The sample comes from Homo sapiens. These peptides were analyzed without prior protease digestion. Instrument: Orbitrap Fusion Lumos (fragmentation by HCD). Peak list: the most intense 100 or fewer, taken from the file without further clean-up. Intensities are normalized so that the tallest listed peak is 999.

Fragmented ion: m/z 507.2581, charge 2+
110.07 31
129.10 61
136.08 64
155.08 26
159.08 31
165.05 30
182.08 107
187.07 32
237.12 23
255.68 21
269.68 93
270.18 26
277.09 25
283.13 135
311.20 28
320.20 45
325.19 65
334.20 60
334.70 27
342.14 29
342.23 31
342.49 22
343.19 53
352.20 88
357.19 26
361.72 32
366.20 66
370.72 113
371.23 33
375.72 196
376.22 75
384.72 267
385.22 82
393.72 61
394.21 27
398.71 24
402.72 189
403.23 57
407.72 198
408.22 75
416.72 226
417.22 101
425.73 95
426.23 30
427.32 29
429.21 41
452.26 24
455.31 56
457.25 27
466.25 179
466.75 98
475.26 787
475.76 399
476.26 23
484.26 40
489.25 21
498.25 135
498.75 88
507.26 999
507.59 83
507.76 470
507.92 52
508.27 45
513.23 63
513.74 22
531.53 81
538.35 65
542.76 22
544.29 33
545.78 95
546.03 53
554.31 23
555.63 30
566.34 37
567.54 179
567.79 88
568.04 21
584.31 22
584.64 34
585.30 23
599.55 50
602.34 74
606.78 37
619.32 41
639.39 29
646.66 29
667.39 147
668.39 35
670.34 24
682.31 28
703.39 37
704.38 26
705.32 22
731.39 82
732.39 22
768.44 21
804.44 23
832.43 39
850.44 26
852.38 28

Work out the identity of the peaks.
- 182.08: y1 +Y
- 283.13: y2 +T
- 429.21: y7^2+
- 342.23: b3 +RGK
- 455.31: b4 +L
- 602.34: b5 +M[Oxidation]
- 731.39: b6 +E
- 366.20: b6^2+
- 832.43: b7 +T
- 416.72: b7^2+
- 538.35: b5-CH4SO
- 667.39: b6-CH4SO
- 357.19: b6-H2O^2+
- 768.44: b7-CH4SO
- 407.72: b7-H2O^2+
- 427.32: a4
- 703.39: a6
- 804.44: a7
- 475.26: prec-CH4SO^2+
- 498.25: prec-H2O^2+
- 507.26: prec^2+
- 136.08: imm(Y)
- 408.22: b7-H2O^2+ M+1
- 417.22: b7^2+ M+1
- 475.76: prec-CH4SO^2+ M+1
- 476.26: prec-CH4SO^2+ M+2
- 498.75: prec-H2O^2+ M+1
- 507.76: prec^2+ M+1
- 668.39: b6-CH4SO M+1
- 732.39: b6 M+1

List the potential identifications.
- RGKLM[Oxidation]ETY - very strong

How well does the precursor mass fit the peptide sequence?
Expected m/z 507.2579; deviation +0.5 ppm.